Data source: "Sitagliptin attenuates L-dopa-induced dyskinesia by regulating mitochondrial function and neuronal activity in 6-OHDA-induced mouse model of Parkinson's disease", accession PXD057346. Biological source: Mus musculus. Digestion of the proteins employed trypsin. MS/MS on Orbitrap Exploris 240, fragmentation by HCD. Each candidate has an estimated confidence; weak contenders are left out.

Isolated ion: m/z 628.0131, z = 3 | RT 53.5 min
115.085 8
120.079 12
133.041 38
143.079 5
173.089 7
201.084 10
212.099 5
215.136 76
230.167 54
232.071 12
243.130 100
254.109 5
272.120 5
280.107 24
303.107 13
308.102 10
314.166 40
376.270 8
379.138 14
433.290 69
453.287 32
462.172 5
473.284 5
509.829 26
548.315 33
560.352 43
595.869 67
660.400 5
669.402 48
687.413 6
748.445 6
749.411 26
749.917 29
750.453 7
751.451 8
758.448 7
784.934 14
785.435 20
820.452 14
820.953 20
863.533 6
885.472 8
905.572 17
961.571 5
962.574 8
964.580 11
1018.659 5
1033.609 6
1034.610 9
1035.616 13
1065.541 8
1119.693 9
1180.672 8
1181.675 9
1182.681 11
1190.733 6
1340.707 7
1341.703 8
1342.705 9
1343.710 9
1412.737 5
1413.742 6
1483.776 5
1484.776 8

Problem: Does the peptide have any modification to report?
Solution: Yes, record carbamidomethylation on C5, a TMT 6/10/11-plex tag on K10 and a TMT 6/10/11-plex tag on K13.

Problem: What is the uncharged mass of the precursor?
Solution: The value is 1881.017 Da, the product of (m/z − 1.00728) and 3.

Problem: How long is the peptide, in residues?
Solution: Residue count: 13.

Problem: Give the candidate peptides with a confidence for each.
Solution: IEAAC(+57.02)FATIK(+229.16)DGK(+229.16) (99%)

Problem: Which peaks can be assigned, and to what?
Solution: {"115.085": "int AA-CO", "120.079": "imm. F", "133.041": "imm. C(cam)", "143.079": "int AA", "173.089": "int AT", "201.084": "int EA", "215.136": "a2", "230.167": "tag ion", "232.071": "int AC(+57.02)", "243.130": "b2", "254.109": "int EAA-H2O", "272.120": "int EAA", "280.107": "int C(+57.02)F-CO", "303.107": "int AAC(+57.02)", "308.102": "int C(+57.02)F", "314.166": "b3", "376.270": "y1", "379.138": "int AC(+57.02)F", "433.290": "y2", "453.287": "y4++", "473.284": "int K(+229.16)D", "509.829": "y5++", "548.315": "y3", "560.352": "y6++", "595.869": "y7++", "660.400": "y8-H2O++", "669.402": "y8++", "687.413": "int TIK(+229.16)D", "749.411": "y9++", "749.917": "y9++ iso1", "784.934": "y10++", "785.435": "y10++ iso1", "820.452": "y11++", "820.953": "y11++ iso1", "905.572": "y4", "1018.659": "y5", "1119.693": "y6", "1190.733": "y7"}

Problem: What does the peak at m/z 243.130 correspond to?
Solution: Peak m/z 243.130 -> b2: the first 2 residues (IE), charge 1+.